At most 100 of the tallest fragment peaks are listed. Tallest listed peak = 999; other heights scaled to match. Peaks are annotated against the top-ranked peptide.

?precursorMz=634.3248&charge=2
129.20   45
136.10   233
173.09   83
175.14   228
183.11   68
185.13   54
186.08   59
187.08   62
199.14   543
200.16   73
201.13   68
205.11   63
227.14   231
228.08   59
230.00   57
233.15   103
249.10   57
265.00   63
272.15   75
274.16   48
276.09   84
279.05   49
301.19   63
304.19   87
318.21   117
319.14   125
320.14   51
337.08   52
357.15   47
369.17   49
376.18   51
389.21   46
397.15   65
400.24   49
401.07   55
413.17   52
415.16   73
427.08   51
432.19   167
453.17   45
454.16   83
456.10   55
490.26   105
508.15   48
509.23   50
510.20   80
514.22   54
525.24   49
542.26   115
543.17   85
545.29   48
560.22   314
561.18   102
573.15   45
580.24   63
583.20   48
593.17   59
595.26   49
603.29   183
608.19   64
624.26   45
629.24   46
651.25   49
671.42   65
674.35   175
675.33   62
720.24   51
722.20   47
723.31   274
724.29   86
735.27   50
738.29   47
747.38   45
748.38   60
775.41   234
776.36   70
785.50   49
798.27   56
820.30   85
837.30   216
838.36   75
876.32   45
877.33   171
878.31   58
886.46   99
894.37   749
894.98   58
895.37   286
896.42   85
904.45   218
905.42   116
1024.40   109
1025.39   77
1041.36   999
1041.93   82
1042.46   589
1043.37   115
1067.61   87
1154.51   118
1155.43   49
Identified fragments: 175.14 [y1]; 304.19 [y2]; 432.19 [y3]; 560.22 [y4]; 723.31 [y5]; 837.30 [y6]; 894.37 [y7]; 1041.36 [y8]; 1154.51 [y9]; 227.14 [b2]; 545.29 [b5]; 415.16 [y3-NH3]; 542.26 [y4-H2O]; 820.30 [y6-NH3]; 876.32 [y7-H2O]; 877.33 [y7-NH3]; 1024.40 [y8-NH3]; 413.17 [b4-H2O]; 199.14 [a2]; 136.10 [imm(Y)]; 561.18 [y4 13C]; 724.29 [y5 13C]; 838.36 [y6 13C]; 878.31 [y7-NH3 13C]; 1025.39 [y8-NH3 13C]; 1155.43 [y9 13C]
Candidates: {"LLFGNYQQER": "99%"}
Modifications: none; Chemical formula: C57H86N16O17; Calculated monoisotopic mass: 1266.6357 Da; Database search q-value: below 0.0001; From protein: Cytochrome P450 (Tery_3119, Q10ZS2); Protein positions: 151-160; Precursor neutral mass: 1266.635 Da; Residues whose order the peaks leave open: none

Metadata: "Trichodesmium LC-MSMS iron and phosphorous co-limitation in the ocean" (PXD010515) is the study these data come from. Sampled organism(s): Trichodesmium erythraeum IMS101. Trichodesmium erythraeum IMS101 was grown under replete, iron-limited, phosphorus-limited and Fe/P co-limited conditions. Cell lines had been selected under 380 or 750 ppm CO2 for about 7 years. The study compares label-free proteomes across nutrient and CO2 treatments with three biological replicates each. Conditions of this sample: strain: IMS101. Protease: trypsin. Tandem mass spectra were obtained on Orbitrap Fusion. Fragments were measured at unit resolution, so match them within 0.5 m/z.